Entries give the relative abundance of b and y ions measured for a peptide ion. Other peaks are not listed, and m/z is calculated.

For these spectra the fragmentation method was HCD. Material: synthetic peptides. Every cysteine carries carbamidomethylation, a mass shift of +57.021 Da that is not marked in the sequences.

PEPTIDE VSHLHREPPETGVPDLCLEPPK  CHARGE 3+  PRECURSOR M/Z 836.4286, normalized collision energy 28
- 147.113 (495) (y1)
- 244.166 (1816) (y2)
- 324.167 (2539) (b3)
- 341.218 (10000) (y3)
- 430.230 (301) (b7 2+)
- 437.251 (986) (b4)
- 470.261 (651) (y4)
- 478.757 (1033) (b8 2+)
- 534.773 (2974) (y9 2+)
- 574.310 (400) (b5)
- 591.804 (1243) (b10 2+)
- 642.328 (790) (b11 2+)
- 670.839 (4646) (b12 2+)
- 720.373 (4731) (b13 2+)
- 730.411 (384) (b6)
- 743.376 (644) (y6)
- 824.916 (908) (y15 2+)
- 826.413 (1279) (b15 2+)
- 856.460 (1194) (y7)
- 859.453 (1807) (b7)
- 882.955 (500) (b16 2+)
- 962.970 (813) (b17 2+)
- 967.488 (751) (y17 2+)
- 971.487 (699) (y8)
- 1036.017 (1053) (y18 2+)
- 1068.539 (7314) (y9)
- 1084.034 (2036) (b19 2+)
- 1092.560 (959) (y19 2+)
- 1224.629 (574) (y11)
- 1325.677 (544) (y12)
- 1340.671 (725) (b12)
- 1439.739 (1804) (b13)
- 1551.772 (366) (y14)
- 1648.825 (278) (y15)

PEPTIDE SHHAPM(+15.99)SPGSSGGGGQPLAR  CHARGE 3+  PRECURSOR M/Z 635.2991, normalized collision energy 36
- 175.119 (2213) (y1)
- 225.098 (4048) (b2)
- 228.650 (1158) (y4 2+)
- 246.156 (948) (y2)
- 265.627 (992) (b5 2+)
- 339.145 (1542) (b6 2+)
- 359.240 (604) (y3)
- 362.157 (2993) (b3)
- 378.212 (358) (y8 2+)
- 382.661 (1342) (b7 2+)
- 433.194 (7539) (b4)
- 456.293 (9277) (y4)
- 459.698 (1166) (b9 2+)
- 570.791 (1776) (y13 2+)
- 584.352 (844) (y5)
- 641.373 (2189) (y6)
- 677.282 (1866) (b6)
- 698.394 (3049) (y7)
- 755.416 (5981) (y8)
- 764.314 (1969) (b7)
- 812.437 (10000) (y9)
- 899.469 (6602) (y10)
- 918.389 (558) (b9)
- 986.501 (2878) (y11)
- 1043.523 (4326) (y12)
- 1140.576 (2441) (y13)
- 1227.608 (583) (y14)

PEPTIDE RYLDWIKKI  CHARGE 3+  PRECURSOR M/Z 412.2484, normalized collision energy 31
- 132.102 (764) (y1)
- 251.192 (484) (y4 2+)
- 260.197 (2578) (y2)
- 320.172 (2485) (b2)
- 344.231 (394) (y5 2+)
- 388.292 (2249) (y3)
- 433.256 (2106) (b3)
- 501.376 (995) (y4)
- 548.283 (10000) (b4)
- 734.362 (2341) (b5)
- 847.446 (966) (b6)
- 975.541 (574) (b7)

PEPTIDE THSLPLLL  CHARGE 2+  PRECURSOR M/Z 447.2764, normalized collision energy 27
- 132.102 (10000) (y1)
- 239.114 (1320) (b2)
- 245.186 (2286) (y2)
- 268.645 (2144) (b5 2+)
- 326.146 (770) (b3)
- 439.230 (3638) (b4)
- 568.407 (1201) (y5)
- 649.367 (8140) (b6)
- 762.451 (2112) (b7)

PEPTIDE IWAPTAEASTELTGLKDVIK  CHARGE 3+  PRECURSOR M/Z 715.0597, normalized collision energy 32
- 147.113 (1471) (y1)
- 260.197 (1237) (y2)
- 300.171 (10000) (b2)
- 359.265 (830) (y3)
- 371.208 (2434) (b3)
- 386.750 (98) (y7 2+)
- 437.274 (245) (y8 2+)
- 474.292 (978) (y4)
- 493.816 (220) (y9 2+)
- 602.387 (824) (y5)
- 608.861 (208) (y11 2+)
- 652.377 (421) (y12 2+)
- 687.896 (675) (y13 2+)
- 752.417 (739) (y14 2+)
- 772.493 (1331) (y7)
- 787.935 (1749) (y15 2+)
- 835.443 (93) (b16 2+)
- 838.459 (1567) (y16 2+)
- 873.540 (1681) (y8)
- 886.986 (7358) (y17 2+)
- 922.504 (4131) (y18 2+)
- 986.624 (1060) (y9)
- 1015.544 (417) (y19 2+)
- 1115.667 (793) (y10)
- 1216.715 (925) (y11)
- 1303.747 (1500) (y12)
- 1374.784 (1247) (y13)
- 1503.826 (522) (y14)
- 1574.864 (359) (y15)
- 1675.911 (241) (y16)